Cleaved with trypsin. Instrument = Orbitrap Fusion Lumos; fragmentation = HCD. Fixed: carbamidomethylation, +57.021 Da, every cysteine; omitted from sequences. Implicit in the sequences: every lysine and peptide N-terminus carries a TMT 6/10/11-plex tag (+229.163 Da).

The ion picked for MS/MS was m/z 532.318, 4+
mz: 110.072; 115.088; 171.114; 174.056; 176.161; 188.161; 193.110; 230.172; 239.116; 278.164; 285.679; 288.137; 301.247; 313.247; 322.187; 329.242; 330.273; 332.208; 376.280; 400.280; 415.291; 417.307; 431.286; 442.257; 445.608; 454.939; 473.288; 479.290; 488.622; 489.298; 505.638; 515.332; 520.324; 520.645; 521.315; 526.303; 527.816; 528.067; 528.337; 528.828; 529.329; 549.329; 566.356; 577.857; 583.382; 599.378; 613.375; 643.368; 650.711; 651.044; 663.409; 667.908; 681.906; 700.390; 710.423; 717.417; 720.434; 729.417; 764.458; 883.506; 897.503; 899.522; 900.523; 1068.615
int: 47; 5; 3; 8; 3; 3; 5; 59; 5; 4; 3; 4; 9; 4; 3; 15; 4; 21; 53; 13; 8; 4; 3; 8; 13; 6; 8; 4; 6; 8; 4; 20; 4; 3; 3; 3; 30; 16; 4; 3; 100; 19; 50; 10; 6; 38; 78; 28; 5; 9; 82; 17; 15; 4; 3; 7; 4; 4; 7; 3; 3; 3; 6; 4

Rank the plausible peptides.
VAQDGKPAHTPW(kyn)K - 0.90

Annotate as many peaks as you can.
110.072 [imm H], 230.172 [intact tag], 239.116 [int. HT], 288.137 [int. PW(kyn)], 301.247 [a1+], 329.242 [b1+], 332.208 [y3++], 376.280 [y1+], 400.280 [b2+], 415.291 [int. GK], 442.257 [y5-H2O++], 454.939 [b9+++], 488.622 [b10+++], 520.324 [b6-H2O++], 526.303 [y7-H2O++], 527.816 [precursor-H2O++++], 528.067 [precursor-NH3++++], 528.337 [b3+], 529.329 [b6++], 549.329 [y2-NH3+], 566.356 [y2+], 577.857 [b7++], 583.382 [int. GKPA], 613.375 [b8++], 643.368 [b4+], 663.409 [y3+], 681.906 [b9++], 700.390 [b5+], 764.458 [y4+], 883.506 [y5-H2O+]

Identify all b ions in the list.
b1, b2, b3, b4, b5, b6, b7, b8, b9 and b10.

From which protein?
Bifunctional purine biosynthesis protein PurH (purH, B8FP05), residues 358 to 370.

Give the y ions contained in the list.
y1, y2, y3 and y4.